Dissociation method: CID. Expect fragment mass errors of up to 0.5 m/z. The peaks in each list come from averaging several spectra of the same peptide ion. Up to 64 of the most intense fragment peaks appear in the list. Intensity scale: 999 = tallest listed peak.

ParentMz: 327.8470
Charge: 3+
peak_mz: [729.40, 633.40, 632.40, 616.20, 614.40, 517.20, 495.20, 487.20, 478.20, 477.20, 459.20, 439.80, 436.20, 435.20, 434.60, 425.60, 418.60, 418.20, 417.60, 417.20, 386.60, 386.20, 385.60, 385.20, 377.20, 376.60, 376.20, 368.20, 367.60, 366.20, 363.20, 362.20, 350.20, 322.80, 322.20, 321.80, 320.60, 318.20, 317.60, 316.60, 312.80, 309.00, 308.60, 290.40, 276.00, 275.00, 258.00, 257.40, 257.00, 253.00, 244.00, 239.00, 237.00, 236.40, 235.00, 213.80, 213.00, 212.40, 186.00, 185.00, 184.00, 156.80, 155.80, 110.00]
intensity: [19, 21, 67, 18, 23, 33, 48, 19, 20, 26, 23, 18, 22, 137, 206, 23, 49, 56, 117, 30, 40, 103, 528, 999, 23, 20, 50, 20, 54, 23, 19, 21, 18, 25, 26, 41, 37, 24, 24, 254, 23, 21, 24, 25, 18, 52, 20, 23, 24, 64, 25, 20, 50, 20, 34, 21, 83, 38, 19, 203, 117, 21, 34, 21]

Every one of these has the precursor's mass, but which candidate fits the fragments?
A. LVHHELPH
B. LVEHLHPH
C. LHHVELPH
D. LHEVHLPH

Candidate A, LVHHELPH. Match counts for b and y ions: 16 for A, 7 for B, 11 for C and 8 for D.

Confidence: 99%
Ions assigned:
253.00: y2
366.20: y3
184.00: y3++
495.20: y4
316.60: y5++
385.20: y6++
434.60: y7++
213.00: b2
487.20: b4
616.20: b5
185.00: a2
110.00: immonium H